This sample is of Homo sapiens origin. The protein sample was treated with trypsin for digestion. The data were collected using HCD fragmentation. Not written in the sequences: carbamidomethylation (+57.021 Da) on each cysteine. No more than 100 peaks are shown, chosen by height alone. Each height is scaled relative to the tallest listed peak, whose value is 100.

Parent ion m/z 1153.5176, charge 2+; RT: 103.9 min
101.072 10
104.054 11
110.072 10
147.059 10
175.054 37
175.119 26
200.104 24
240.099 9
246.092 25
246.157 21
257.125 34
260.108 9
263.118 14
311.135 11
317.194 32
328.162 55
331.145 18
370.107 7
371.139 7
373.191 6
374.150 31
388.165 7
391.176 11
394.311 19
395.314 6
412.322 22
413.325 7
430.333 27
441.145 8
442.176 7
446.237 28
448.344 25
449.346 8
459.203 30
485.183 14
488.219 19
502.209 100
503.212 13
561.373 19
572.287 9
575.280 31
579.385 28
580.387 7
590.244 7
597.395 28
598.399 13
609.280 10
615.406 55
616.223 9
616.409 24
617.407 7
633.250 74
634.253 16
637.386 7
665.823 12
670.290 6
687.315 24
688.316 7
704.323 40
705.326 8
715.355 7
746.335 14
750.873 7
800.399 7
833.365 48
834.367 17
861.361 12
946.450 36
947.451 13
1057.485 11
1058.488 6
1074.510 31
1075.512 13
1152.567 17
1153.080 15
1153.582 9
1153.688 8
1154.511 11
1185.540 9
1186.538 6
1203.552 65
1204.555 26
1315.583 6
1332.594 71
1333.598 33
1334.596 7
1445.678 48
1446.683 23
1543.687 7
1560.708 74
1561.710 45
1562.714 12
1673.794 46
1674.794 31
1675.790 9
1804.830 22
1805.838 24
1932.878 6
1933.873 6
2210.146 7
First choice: [Carbamyl]-MAQQMLDLEEQLEEEEAAR (secure, 99%)
Modified residues: carbamylation on the N-terminus; Chemical formula: C93H152N26O38S2; Explained intensity: 72%; Source protein: Myosin-11 (MYH11, P35749); Location: 948-966; Measured neutral mass: 2305.021 Da; Residues whose order the peaks leave open: none
Peak assignments:
mz,ion
101.072,immonium Q
104.054,immonium M
147.059,a1
175.054,b1
175.119,y1
200.104,int. AQ
246.092,b2
246.157,y2
257.125,int. QQ
260.108,int. QM
317.194,y3
328.162,int. AQQ
373.191,int. QML
374.150,b3
388.165,int. QQM
446.237,y4
459.203,int. AQQM
485.183,b4-NH3
488.219,int. QMLD
502.209,b4
503.212,b4 iso1
575.280,y5
616.223,b5-NH3
633.250,b5
634.253,b5 iso1
704.323,y6
705.326,y6 iso1
746.335,b6
833.365,y7
834.367,y7 iso1
861.361,b7
946.450,y8
947.451,y8 iso1
1057.485,y9-NH3
1058.488,y9-NH3 iso1
1074.510,y9
1075.512,y9 iso1
1185.540,y10-H2O
1186.538,y10-H2O iso1
1203.552,y10
1204.555,y10 iso1
1332.594,y11
1333.598,y11 iso1
1334.596,y11 iso2
1445.678,y12
1446.683,y12 iso1
1543.687,y13-NH3
1560.708,y13
1561.710,y13 iso1
1562.714,y13 iso2
1673.794,y14
1674.794,y14 iso1
1675.790,y14 iso2
1804.830,y15
1805.838,y15 iso1
1932.878,y16
1933.873,y16 iso1